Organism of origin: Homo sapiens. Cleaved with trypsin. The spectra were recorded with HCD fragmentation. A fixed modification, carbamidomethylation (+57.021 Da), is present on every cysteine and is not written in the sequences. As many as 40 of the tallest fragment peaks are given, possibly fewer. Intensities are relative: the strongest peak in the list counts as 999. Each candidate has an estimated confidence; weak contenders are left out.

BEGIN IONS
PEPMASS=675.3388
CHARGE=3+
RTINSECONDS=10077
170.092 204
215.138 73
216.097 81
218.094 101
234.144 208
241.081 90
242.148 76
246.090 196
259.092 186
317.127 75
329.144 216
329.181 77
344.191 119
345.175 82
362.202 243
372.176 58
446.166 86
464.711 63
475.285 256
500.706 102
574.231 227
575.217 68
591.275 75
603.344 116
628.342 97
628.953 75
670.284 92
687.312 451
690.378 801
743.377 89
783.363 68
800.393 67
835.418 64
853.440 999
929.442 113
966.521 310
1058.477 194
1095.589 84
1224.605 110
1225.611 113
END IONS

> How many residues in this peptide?
17 amino acid residues.

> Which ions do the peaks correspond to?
[(216.10, "internal SQ"), (218.09, "a2"), (234.14, "y2"), (241.08, "internal Q[+0.9840]E-H2O"), (242.15, "internal QI"), (246.09, "b2"), (259.09, "internal Q[+0.9840]E"), (317.13, "b3"), (329.14, "internal AEQ"), (329.18, "internal SQI"), (344.19, "y3-H2O"), (345.18, "y3-NH3"), (362.20, "y3"), (372.18, "internal IQ[+0.9840]E"), (446.17, "b4"), (475.29, "y4"), (574.23, "b5"), (603.34, "y5"), (670.28, "b6-NH3"), (687.31, "b6"), (690.38, "y6"), (783.36, "b7-NH3"), (800.39, "b7"), (835.42, "y7-H2O"), (853.44, "y7"), (929.44, "b8"), (966.52, "y8"), (1058.48, "b9"), (1224.61, "y10"), (1225.61, "y10+i")]

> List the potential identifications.
NMAEQIIQ[+0.9840]EIYSQIQSK
Assignment confidence: very strong

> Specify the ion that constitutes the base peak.
m/z 853.440 is labelled y7, which refers to the last 7 residues (YSQIQSK), charge 1+.